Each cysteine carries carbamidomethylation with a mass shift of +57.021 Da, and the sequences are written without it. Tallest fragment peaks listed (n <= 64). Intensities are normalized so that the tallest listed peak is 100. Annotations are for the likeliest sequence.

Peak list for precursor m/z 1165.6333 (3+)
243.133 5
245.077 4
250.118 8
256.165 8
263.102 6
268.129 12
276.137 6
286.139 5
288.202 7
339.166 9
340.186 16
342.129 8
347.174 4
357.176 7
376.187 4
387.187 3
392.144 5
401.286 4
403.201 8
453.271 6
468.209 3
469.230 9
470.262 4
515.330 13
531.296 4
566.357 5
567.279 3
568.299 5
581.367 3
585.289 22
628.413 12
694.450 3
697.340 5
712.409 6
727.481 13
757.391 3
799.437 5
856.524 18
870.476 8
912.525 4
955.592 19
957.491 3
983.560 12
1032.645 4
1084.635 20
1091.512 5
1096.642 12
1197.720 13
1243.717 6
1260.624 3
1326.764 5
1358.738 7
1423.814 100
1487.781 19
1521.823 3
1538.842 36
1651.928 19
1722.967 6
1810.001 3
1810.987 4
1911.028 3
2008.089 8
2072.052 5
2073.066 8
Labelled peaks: 288.202 -> y2 +IR | 401.286 -> y3 +I | 515.330 -> y4 +N | 628.413 -> y5 +L | 727.481 -> y6 +V | 856.524 -> y7 +E | 955.592 -> y8 +V | 1084.635 -> y9 +E | 1197.720 -> y10 +L | 1326.764 -> y11 +E | 1423.814 -> y12 +P | 712.409 -> y12^2+ | 1538.842 -> y13 +D | 1651.928 -> y14 +L | 1722.967 -> y15 +A | 1810.001 -> y16 +S | 1911.028 -> y17 +T | 2008.089 -> y18 +P | 256.165 -> b3 +ALA | 403.201 -> b4 +M[+15.9949] | 531.296 -> b5 +K | 757.391 -> b7 +PE | 870.476 -> b8 +L | 983.560 -> b9 +L | 1096.642 -> b10 +L | 1243.717 -> b11 +F | 1358.738 -> b12 +D | 1487.781 -> b13 +E | 2072.052 -> b19 | 1521.823 -> y13-NH3 | 1032.645 -> b10-CH4SO | 243.133 -> int. EL | 245.077 -> int. DE | 263.102 -> int. FD | 268.129 -> int. PTS-H2O | 276.137 -> int. M[+15.9949]K | 286.139 -> int. PTS | 340.186 -> int. PEL | 342.129 -> int. DEP | 347.174 -> int. AM[+15.9949]K | 357.176 -> int. PTSA | 376.187 -> int. LFD | 387.187 -> int. SALD | 392.144 -> int. FDE | 453.271 -> int. PELL | 469.230 -> int. PELE | 470.262 -> int. PTSAL | 566.357 -> int. PELLL | 568.299 -> int. PELEV | 585.289 -> int. PTSALD | 697.340 -> int. PELEVE | 2073.066 -> b19 isotope
Candidate: ALAM[+15.9949]KPELLLFDEPTSALDPELEVEVLNIIR 99%
Calculated mass: 3493.8630 Da
Share of listed intensity explained: 91%
Bond coverage: 26 of 30
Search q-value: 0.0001
Organism: Roseburia intestinalis
Measured neutral mass: 3493.878 Da
Order not fixed by the main ion series: A1-A3, P6-E7, I30-R31

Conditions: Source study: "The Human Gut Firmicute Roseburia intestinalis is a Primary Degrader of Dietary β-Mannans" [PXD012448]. Sampled organism(s): Roseburia intestinalis L1-82. Sample details: strain: L1-82; genome: PRJNA30005; medium: YCFA with 0.5% glucose; time: mid-exponential phase. The proteins were cleaved with trypsin. Acquisition details: instrument Q Exactive, fragmentation HCD.